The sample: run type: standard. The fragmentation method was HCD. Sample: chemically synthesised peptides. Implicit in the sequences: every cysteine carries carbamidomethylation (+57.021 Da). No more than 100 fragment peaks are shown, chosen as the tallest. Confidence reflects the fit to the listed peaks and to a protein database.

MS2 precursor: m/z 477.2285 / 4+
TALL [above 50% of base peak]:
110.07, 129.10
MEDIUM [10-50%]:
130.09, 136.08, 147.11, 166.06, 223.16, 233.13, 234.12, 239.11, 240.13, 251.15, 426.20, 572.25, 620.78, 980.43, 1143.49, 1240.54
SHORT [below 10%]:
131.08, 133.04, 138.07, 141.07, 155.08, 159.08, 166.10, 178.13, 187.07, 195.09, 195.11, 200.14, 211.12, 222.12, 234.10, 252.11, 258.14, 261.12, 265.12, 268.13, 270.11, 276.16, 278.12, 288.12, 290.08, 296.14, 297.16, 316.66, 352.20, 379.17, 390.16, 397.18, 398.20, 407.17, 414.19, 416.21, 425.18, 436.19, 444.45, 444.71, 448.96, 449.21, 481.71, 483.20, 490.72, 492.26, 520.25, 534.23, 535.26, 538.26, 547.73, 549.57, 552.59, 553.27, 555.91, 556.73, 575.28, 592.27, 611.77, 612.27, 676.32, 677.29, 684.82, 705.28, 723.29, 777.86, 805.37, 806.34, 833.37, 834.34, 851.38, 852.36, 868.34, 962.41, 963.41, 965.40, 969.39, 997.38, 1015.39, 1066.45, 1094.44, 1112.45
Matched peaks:
147.11  y1
276.16  y2
436.19  y3
535.26  y4
851.38  y6
426.20  y6^2+
980.43  y7
490.72  y7^2+
1143.49  y8
572.25  y8^2+
1240.54  y9
620.78  y9^2+
414.19  y9^3+
684.82  y10^2+
777.86  y12^2+
552.59  y13^3+
448.96  y14^4+
251.15  b2
352.20  b3
538.26  b5
129.10  y1-H2O
130.09  y1-NH3
258.14  y2-H2O
833.37  y6-H2O
962.41  y7-H2O
963.41  y7-NH3
481.71  y7-H2O^2+
611.77  y9-H2O^2+
612.27  y9-NH3^2+
520.25  b5-H2O
223.16  a2
131.08  internal-TG-CO
141.07  internal-TG-H2O
159.08  internal-TG
187.07  internal-GE
211.12  internal-HT-CO
233.13  internal-PY-CO
239.11  internal-HT
261.12  internal-PY
270.11  internal-TGE-H2O
278.12  internal-HTG-H2O
288.12  internal-TGE
290.08  internal-EC
296.14  internal-HTG
390.16  internal-PYE
416.21  internal-TGEK
425.18  internal-HTGE
805.37  internal-PYECRV
110.07  imm(H)
133.04  imm(C(cam))
136.08  imm(Y)
449.21  y14^4+ M+1
Peptide call: IHTGEKPYECRVCEK, probability 99%
Mods: only the fixed ones
Calculated mass: 1904.8873 Da
Share of listed intensity explained: 73%
Order not shown by the fragments: G4-E5, C10-R11